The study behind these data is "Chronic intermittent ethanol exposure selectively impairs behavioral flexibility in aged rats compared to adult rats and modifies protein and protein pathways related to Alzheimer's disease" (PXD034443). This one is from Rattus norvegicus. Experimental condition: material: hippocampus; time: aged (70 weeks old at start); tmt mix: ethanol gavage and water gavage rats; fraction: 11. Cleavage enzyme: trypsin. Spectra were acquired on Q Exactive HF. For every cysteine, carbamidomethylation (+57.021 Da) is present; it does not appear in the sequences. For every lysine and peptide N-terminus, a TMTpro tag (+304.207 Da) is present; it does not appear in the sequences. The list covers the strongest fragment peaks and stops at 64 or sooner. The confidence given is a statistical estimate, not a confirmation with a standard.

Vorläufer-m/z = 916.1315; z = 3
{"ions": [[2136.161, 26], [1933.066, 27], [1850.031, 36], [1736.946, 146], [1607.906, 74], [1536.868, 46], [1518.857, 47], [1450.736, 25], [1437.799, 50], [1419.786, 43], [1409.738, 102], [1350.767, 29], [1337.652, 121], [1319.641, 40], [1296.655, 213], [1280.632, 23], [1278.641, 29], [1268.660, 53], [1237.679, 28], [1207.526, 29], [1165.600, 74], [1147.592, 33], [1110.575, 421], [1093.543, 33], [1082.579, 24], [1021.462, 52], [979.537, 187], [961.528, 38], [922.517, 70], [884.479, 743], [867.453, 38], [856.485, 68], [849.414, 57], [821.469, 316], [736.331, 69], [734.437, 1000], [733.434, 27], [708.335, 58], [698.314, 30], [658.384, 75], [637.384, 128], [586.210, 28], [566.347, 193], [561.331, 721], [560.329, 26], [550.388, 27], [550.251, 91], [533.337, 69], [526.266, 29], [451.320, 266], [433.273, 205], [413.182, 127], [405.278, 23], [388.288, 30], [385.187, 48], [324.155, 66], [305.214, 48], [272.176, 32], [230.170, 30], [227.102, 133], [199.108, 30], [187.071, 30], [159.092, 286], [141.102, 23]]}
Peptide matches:
#1 QQPPEPEWIGDGEGTSPADK, confident
Modified residues: only the fixed ones
Formula: C108[13C]14H186N26[15N]4O41
Calculated monoisotopic mass: 2745.3743 Da
Matched intensity: 86%
Backbone bonds with an ion: 16 of 19
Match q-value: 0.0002
Source protein: ATP-binding cassette sub-family F member 1 (Abcf1, Q6MG08)
Location: 7-26
Species: Rattus norvegicus
Neutral mass: 2745.373 Da
Annotation: imm. W (159.092); int GE (187.071); int PE-CO (199.108); int PE (227.102); intact tag (305.214); int PPE (324.155); a1+ (405.278); int PEW (413.182); b1+ (433.273); y1+ (451.320); int PEWI (526.266); a2+ (533.337); int PPEPE (550.251); b2+ (561.331); y2+ (566.347); y3+ (637.384); b3+ (658.384); int PEWIGD (698.314); y4+ (734.437); int PPEPEW (736.331); y5+ (821.469); a5+ (856.485); b5-NH3+ (867.453); b5+ (884.479); y6+ (922.517); y7-H2O+ (961.528); y7+ (979.537); a7+ (1082.579); b7+ (1110.575); y9-H2O+ (1147.592); y9+ (1165.600); a8+ (1268.660); b8-H2O+ (1278.641); y10+ (1280.632); b8+ (1296.655); y11-H2O+ (1319.641); y11+ (1337.652); b9+ (1409.738); y12+ (1450.736)